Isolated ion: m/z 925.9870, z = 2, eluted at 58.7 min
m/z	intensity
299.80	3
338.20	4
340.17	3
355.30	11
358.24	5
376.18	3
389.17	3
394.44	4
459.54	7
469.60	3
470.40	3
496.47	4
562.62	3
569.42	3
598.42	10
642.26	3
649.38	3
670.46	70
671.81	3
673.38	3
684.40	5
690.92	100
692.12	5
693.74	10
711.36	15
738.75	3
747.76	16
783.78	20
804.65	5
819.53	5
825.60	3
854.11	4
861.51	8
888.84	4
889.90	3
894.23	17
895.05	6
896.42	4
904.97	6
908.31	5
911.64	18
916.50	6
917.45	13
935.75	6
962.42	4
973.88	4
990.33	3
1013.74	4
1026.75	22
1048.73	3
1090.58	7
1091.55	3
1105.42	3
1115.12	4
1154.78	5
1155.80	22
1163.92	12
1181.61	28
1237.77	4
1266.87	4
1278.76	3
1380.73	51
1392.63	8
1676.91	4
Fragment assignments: y12^2 at 690.92; y6 at 670.46; y12 at 1380.73; b10 at 1181.61; y9 at 1026.75; y10 at 1155.80; y7 at 783.78; y8 at 911.64; y13^2 at 747.76; b3 at 358.24; b15 at 1676.91; y11-NH3 at 1266.87; b3-H2O at 340.17; y3 at 389.17; b11 at 1278.76; b7 at 825.60
First choice: C[Pyro-carbamidomethyl]TILPQEDKIPAIVDR, very likely, 90%
PTMs: cyclised carbamidomethylation on C1; Theoretical neutral mass: 1849.9608 Da; Precursor mass error: -0.7 ppm; Intensity explained: 59%; Cleavages seen: 10 of 15; Precursor neutral mass: 1849.959 Da

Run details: In terms of species, the sample is from Arabidopsis thaliana. Recorded for this sample: material: plasma membrane fraction, GFP-trap co-immunoprecipitate. Cleaved with trypsin. Instrument = LTQ Orbitrap Elite; fragmentation = CID. Low-resolution MS/MS; allow 0.5 m/z on fragment masses.